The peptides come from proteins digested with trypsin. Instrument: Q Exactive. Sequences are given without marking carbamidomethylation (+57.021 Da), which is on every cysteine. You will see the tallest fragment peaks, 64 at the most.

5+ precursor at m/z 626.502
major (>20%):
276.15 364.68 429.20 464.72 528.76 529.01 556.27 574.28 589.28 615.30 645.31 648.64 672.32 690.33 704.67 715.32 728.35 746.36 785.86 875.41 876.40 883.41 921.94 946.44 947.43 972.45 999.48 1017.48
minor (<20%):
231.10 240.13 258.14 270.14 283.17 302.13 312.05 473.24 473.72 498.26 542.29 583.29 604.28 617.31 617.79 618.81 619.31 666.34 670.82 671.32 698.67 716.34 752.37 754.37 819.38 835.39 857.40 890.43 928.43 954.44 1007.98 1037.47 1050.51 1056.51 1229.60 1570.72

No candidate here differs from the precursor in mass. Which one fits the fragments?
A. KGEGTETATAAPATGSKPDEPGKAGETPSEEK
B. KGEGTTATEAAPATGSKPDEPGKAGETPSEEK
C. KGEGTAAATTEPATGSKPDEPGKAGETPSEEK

B fits best. Ion types: b and y; matched: 23 for A, 26 for B and 19 for C.

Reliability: 99%
Identified fragments:
y2 +EK 276.15
y5 +PSE 589.28
y6 +T 690.33
y7 +E 819.38
y8 +G 876.40
y9 +A 947.43
y12 +PGK 1229.60
y12^2+ 615.30
y15 +PDE 1570.72
y15^2+ 785.86
y18^2+ +GSK 921.94
y19^2+ +T 972.45
y19^3+ 648.64
y20^2+ +A 1007.98
y21^2+ +P 1056.51
y21^3+ 704.67
y22^3+ +A 728.35
b5 473.24
b6 +T 574.28
b7 +A 645.31
b8 +T 746.36
b9 +E 875.41
b10 +A 946.44
b10^2+ 473.72
b11 +A 1017.48
b15^2+ 672.32
y2-18 258.14
y13-18^2+ 670.82
y13-17^2+ 671.32
b6-18 556.27
b8-18^2+ 364.68
b9-18 857.40
b9-18^2+ 429.20
b10-18 928.43
b10-18^2+ 464.72
b11-18 999.48
internal-TE 231.10
internal-AAP 240.13
internal-PAT 270.14
internal-PGK 283.17
internal-ATE 302.13
internal-PATGSK 542.29